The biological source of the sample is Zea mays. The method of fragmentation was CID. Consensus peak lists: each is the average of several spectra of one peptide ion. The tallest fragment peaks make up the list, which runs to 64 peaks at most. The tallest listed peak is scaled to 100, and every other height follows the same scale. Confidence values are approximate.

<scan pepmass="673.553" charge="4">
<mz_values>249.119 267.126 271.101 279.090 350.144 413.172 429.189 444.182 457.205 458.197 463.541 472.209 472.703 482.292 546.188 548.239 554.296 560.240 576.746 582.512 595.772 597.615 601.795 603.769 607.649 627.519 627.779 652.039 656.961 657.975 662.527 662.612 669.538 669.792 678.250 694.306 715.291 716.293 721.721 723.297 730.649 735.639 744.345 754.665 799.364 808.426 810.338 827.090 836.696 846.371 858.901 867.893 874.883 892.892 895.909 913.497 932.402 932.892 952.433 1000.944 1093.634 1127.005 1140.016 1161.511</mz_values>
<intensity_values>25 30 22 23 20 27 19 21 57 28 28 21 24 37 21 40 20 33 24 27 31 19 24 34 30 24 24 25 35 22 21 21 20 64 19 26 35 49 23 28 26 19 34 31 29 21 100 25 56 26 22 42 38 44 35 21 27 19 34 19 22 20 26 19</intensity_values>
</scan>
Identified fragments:
413.172,y(3)
429.189,int(GHFS)
472.209,b(8)++
472.703,b(8)++ M+1
560.240,y(4)
627.519,y(20)++++
627.779,y(20)++++ M+1
656.961,b(17)+++
694.306,y(11)++
715.291,b(6)
723.297,y(5)
799.364,b(14)++
810.338,y(6)
858.901,b(15)-H2O++
867.893,b(15)++
874.883,y(14)++
932.402,y(15)++
932.892,y(15)++ M+1
1140.016,b(19)++
Interpretation: SPYHETIDFDVHVGHFSYFEQH 0.90
PTMs: none; Theoretical neutral mass: 2690.1826 Da; Order not fixed by the main ion series: S1-P2, Y3-T6, F9-V11, H12-G14, E20-H22